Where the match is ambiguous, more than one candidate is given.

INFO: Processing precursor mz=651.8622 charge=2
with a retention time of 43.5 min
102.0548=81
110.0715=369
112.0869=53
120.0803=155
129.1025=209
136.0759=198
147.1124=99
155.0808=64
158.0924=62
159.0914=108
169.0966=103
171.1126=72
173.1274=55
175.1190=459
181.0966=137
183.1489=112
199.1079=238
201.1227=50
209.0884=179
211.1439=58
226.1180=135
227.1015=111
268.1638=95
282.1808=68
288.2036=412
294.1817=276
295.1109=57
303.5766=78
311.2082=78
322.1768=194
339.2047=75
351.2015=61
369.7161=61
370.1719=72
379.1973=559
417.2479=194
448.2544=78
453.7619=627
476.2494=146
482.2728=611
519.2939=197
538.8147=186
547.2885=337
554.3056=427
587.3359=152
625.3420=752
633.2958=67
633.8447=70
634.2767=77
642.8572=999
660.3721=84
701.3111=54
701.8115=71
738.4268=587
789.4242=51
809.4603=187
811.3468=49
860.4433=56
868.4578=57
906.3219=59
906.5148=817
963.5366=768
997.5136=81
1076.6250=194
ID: EPLGPALAHELR
Est. probability: 99%
Modified residues: none
Mass error: +0.5 ppm
Intensity explained: 80%
Bonds covered: 11 of 11
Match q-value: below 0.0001
Source protein: Methanethiol oxidase (SELENBP1, Q2KJ32)
Protein positions: 449-460
Observed mass: 1301.710 Da
Order taken from the database: none
Labelled peaks:
* 175.1190 = y1
* 288.2036 = y2
* 417.2479 = y3
* 554.3056 = y4
* 625.3420 = y5
* 738.4268 = y6
* 369.7161 = y6++
* 809.4603 = y7
* 906.5148 = y8
* 453.7619 = y8++
* 963.5366 = y9
* 482.2728 = y9++
* 1076.6250 = y10
* 538.8147 = y10++
* 587.3359 = y11++
* 227.1015 = b2
* 158.0924 = y1-NH3
* 322.1768 = b3-H2O
* 379.1973 = b4-H2O
* 476.2494 = b5-H2O
* 547.2885 = b6-H2O
* 660.3721 = b7-H2O
* 997.5136 = b10-H2O
* 102.0548 = a1
* 199.1079 = a2
* 642.8572 = precursor-H2O++
* 155.0808 = internal GP
* 169.0966 = internal PA
* 171.1126 = internal LG
* 183.1489 = internal PL-CO
* 211.1439 = internal PL
* 226.1180 = internal GPA
* 268.1638 = internal PLG
* 282.1808 = internal PAL
* 339.2047 = internal LGPA
* 110.0715 = immonium H
* 112.0869 = immonium R-NH3

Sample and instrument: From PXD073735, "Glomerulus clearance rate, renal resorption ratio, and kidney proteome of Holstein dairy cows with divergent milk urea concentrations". The sample under study is from Bos taurus. Recorded for this sample: strain: German Holstein; material: kidney cortex and medulla; medium: total mixed ration, 15% crude protein. Protein cleavage by trypsin. Note that the instrument was Q Exactive HF.